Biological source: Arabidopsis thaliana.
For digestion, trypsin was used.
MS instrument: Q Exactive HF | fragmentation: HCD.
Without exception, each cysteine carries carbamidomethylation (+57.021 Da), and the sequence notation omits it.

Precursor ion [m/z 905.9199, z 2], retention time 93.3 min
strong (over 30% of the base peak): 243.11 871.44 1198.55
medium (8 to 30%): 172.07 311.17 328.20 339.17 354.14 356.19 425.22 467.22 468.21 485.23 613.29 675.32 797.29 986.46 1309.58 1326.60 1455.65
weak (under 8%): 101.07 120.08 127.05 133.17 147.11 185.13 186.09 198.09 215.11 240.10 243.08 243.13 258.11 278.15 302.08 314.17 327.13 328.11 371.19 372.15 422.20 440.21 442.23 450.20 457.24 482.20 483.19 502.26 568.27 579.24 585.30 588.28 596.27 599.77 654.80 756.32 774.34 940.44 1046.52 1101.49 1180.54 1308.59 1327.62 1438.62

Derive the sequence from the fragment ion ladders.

For the precursor at m/z 905.9199 in charge state 2+, the neutral mass is 1809.825 Da.

y series | from C-terminus | start H2O + H+ (19.018):
y1 147.11: +128.09 = K
y2 278.15: +131.04 = M
y3 425.22: +147.07 = F
y4 588.28: +163.06 = Y
y5 675.32: +87.04 = S
y7 871.44: +196.12 = a gap that fits P + V (order open)
y8 986.46: +115.02 = D
y9 1101.49: +115.03 = D
y10 1198.55: +97.06 = P
y11 1326.60: +128.05 = Q
y12 1455.65: +129.05 = E
From the final y ion to the whole peptide (MH+): 355.18 = residues not identified by this step

Reading the b ions from the N-terminus, with a proton (1.007) as the start:
b2 172.07: +171.06 = a gap that fits G + N (order open)
b3 243.11: +71.04 = A
b4 356.19: +113.08 = L/I
b5 485.23: +129.04 = E
b6 613.29: +128.06 = Q

Combined: <171.06>ALEQPDD<196.12>SYFMK. These steps give only the mass of each gap. Any L could be I.

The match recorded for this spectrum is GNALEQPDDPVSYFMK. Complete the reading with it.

GN weighs 171.064, for the gap of 171.06.
PV weighs 196.121, for the gap of 196.12.
Calculated mass 1809.824 Da; observed 1809.825 Da.

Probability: 99%
Peak identities: y1 147.11 | y2 278.15 | y3 425.22 | y4 588.28 | y5 675.32 | y7 871.44 | y8 986.46 | y9 1101.49 | y10 1198.55 | y10^2 599.77 | y11 1326.60 | y12 1455.65 | b2 172.07 | b3 243.11 | b4 356.19 | b5 485.23 | b6 613.29 | y10-H2O 1180.54 | y11-H2O 1308.59 | y11-NH3 1309.58 | y11-H2O^2 654.80 | y12-NH3 1438.62 | b4-NH3 339.17 | b5-H2O 467.22 | b5-NH3 468.21 | b6-NH3 596.27 | a3 215.11 | a4 328.20 | a5 457.24 | int. AL 185.13 | int. NA 186.09 | int. EQ-H2O 240.10 | int. LE 243.13 | int. EQ 258.11 | int. ALE 314.17 | int. PDD 328.11 | int. LEQ 371.19 | int. ALEQ 442.23 | immonium Q 101.07 | immonium F 120.08